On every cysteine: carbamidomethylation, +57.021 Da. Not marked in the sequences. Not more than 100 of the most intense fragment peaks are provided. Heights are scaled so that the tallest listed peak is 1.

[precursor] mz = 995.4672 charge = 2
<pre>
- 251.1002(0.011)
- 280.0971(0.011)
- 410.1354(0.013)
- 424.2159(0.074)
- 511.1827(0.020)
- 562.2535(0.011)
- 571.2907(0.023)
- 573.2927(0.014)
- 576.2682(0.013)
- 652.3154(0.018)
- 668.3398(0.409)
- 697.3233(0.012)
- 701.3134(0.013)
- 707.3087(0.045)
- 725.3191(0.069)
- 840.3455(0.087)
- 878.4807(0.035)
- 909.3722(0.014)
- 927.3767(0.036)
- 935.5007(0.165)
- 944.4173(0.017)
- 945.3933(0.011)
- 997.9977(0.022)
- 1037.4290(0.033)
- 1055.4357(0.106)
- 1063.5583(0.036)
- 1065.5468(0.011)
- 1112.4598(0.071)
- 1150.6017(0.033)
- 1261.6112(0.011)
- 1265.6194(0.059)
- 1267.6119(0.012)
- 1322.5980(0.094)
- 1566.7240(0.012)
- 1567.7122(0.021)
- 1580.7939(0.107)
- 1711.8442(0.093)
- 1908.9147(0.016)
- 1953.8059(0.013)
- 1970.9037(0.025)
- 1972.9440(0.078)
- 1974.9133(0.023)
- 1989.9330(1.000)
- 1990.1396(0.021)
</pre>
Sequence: DYMTK(+86.04)DSQGPLPFYNK (90%)
Elemental formula: C90H132N20O29S
Calculated mass: 1988.9190 Da
Cleavages seen: 11 of 15
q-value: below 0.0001
Organism: Mus musculus
Precursor neutral mass: 1988.920 Da
Fragment annotation: 251.1002 [a2], 410.1354 [b3], 424.2159 [y3], 511.1827 [b4], 562.2535 [internal MTK(+86.04)D], 571.2907 [y4], 668.3398 [y5], 697.3233 [a5], 701.3134 [b12-H2O²⁺], 707.3087 [b5-H2O], 725.3191 [b5], 840.3455 [b6], 878.4807 [y7], 909.3722 [b7-H2O], 927.3767 [b7], 935.5007 [y8], 1037.4290 [b8-H2O], 1055.4357 [b8], 1063.5583 [y9], 1112.4598 [b9], 1150.6017 [y10], 1265.6194 [y11], 1322.5980 [b11], 1566.7240 [b13], 1580.7939 [y13], 1711.8442 [y14], 1989.9330 [parent]

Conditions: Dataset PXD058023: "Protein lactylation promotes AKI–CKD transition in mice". Sample: Mus musculus. Sample details: material: kidney. Digestion: trypsin. The mass spectrometer used for acquisition was timsTOF Pro. Processing: isotope clusters collapsed and converted to charge 1; other peaks left as measured.